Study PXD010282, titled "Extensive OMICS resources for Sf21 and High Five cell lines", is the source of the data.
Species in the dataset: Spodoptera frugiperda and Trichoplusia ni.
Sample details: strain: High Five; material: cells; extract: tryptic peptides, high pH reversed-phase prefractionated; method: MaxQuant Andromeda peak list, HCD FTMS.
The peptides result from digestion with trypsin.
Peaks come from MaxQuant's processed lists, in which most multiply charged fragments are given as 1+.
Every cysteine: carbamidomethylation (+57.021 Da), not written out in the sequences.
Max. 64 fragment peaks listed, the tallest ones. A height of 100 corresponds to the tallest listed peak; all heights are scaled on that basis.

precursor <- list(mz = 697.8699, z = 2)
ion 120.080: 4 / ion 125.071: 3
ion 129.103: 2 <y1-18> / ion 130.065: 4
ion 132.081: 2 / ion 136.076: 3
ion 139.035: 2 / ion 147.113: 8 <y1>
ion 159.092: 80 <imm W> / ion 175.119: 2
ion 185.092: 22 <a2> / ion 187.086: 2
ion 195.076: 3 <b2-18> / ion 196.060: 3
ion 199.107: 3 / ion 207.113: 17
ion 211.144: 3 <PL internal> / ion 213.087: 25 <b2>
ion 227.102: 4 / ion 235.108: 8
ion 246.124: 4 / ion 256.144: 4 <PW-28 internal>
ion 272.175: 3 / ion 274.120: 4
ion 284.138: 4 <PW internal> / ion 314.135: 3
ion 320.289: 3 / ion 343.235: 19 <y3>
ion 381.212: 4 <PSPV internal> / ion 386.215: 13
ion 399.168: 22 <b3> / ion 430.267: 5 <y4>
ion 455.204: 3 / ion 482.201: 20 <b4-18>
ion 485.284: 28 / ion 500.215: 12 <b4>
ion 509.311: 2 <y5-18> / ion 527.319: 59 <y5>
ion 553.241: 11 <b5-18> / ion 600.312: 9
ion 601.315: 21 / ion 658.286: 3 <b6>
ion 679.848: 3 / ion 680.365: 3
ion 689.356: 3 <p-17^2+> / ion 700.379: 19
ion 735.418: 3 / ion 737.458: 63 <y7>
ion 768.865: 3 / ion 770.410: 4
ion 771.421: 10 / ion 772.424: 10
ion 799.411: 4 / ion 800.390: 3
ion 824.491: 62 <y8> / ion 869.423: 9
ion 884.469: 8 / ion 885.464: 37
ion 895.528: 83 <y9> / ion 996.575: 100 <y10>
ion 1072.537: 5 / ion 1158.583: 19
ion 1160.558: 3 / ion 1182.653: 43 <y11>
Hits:
#1 DPWTASPLPSPVK, 0.99
Modifications: none; Chemical formula: C65H99N15O19; Error: +0.8 ppm; Matched intensity: 70%; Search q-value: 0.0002; Stretches of unproven order: D1-P2, P7-L8, P11-V12